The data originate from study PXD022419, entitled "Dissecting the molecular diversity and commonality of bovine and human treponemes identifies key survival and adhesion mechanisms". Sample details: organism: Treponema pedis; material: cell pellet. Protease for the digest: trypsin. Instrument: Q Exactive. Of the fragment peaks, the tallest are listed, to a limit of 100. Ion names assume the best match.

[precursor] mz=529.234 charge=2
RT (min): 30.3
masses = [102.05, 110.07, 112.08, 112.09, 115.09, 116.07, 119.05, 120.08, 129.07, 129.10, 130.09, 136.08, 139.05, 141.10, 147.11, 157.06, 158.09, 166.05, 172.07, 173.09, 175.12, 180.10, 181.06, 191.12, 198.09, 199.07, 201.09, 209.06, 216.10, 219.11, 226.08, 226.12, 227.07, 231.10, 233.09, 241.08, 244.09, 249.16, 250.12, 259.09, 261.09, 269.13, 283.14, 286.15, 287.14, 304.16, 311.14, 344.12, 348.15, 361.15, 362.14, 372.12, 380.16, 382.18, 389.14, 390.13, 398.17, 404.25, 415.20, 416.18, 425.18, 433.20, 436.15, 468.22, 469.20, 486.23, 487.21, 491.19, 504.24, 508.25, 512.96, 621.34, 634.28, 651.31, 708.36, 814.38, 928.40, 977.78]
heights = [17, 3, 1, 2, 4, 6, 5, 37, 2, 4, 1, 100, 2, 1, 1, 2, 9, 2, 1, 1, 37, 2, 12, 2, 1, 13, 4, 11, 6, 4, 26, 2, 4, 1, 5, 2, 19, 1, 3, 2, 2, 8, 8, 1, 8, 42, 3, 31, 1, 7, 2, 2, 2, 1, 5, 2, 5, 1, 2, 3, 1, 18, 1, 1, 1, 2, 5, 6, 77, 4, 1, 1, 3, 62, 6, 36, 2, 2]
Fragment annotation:
- a1, 102.05
- imm(R-NH3), 112.09
- imm(F), 120.08
- imm(Y), 136.08
- y1-NH3, 158.09
- internal-AE-CO, 173.09
- y1, 175.12
- internal-FA-CO, 191.12
- internal-AE, 201.09
- a2, 216.10
- internal-FA, 219.11
- b2-H2O, 226.08
- b2-NH3, 227.07
- internal-EE-CO, 231.10
- internal-EE-H2O, 241.08
- b2, 244.09
- internal-EE, 259.09
- internal-YF-CO, 283.14
- y2-H2O, 286.15
- y2-NH3, 287.14
- y2, 304.16
- internal-YF, 311.14
- internal-FAE, 348.15
- internal-YFA, 382.18
- b3-H2O, 389.14
- b3-NH3, 390.13
- y3-H2O, 415.20
- y3-NH3, 416.18
- internal-NYF, 425.18
- y3, 433.20
- y4-H2O, 486.23
- y4-NH3, 487.21
- y4, 504.24
- y5-NH3, 634.28
- y5, 651.31
- y6, 814.38
Best candidate: ENYFAEER (confident, 99%)
Modified residues: none